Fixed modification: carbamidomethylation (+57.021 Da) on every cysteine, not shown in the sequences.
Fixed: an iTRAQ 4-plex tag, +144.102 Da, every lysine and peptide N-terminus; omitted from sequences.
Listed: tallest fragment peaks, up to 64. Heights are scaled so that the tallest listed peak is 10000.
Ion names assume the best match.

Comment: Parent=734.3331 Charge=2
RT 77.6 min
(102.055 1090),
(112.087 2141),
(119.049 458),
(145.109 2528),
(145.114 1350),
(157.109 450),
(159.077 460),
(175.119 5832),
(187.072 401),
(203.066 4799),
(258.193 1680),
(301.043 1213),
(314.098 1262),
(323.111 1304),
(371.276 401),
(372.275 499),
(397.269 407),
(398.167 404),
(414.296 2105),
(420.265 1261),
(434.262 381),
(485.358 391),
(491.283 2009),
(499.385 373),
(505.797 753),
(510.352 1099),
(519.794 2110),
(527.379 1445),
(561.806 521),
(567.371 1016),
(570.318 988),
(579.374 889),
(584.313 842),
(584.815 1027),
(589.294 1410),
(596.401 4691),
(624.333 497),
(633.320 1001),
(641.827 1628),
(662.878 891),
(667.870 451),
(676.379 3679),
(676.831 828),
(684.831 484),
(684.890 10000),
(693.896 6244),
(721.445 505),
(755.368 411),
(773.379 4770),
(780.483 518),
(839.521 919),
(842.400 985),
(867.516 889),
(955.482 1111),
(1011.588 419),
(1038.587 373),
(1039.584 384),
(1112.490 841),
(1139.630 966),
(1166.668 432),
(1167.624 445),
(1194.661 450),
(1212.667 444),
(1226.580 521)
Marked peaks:
* 301.04 = y2+ +DS[+79.9663]
* 258.19 = b1+ +L
* 371.28 = b2+ +I
* 527.38 = b3+ +R
* 867.52 = b7+
* 434.26 = b7++
* 491.28 = b8++ +N
* 1038.59 = b9+ +G
* 519.79 = b9++
* 1167.62 = b10+ +E
* 584.31 = b10++
* 641.83 = b11++ +D
* 203.07 = y2-H3PO4+
* 1112.49 = y11-H3PO4+
* 510.35 = b3-NH3+
* 567.37 = b4-NH3+
* 721.45 = b6-NH3+
* 633.32 = b11-NH3++
* 499.39 = a3+
* 839.52 = a7+
* 1139.63 = a10+
* 398.17 = internal PGEN
* 102.06 = Imm-E
* 112.09 = Imm-R-NH3
* 145.11 = whole tag
* 584.82 = b10++ iso1
* 1039.58 = b9+ iso1
Possible sequences:
1. LIRGPGENGEDS[+79.9663] (99%)
PTMs: phosphorylation on S12
Formula: C54[13C]3H95N17[15N]O25P
Error: -0.5 ppm
Share of listed intensity explained: 36%
Cleavages seen: 8 of 11
From protein: Twinfilin-2 (Twf2, Q9Z0P5)
Residues: 338-349
Organism: Mus musculus
Neutral mass: 1466.652 Da
Order not shown by the fragments: G4-E7

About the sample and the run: The origin of the sample is Mus musculus. Sample details: material: primary astrocytes; extract: singly phosphorylated peptides; fraction: 2. Proteolysis was carried out with trypsin. For these measurements the instrument was Q Exactive.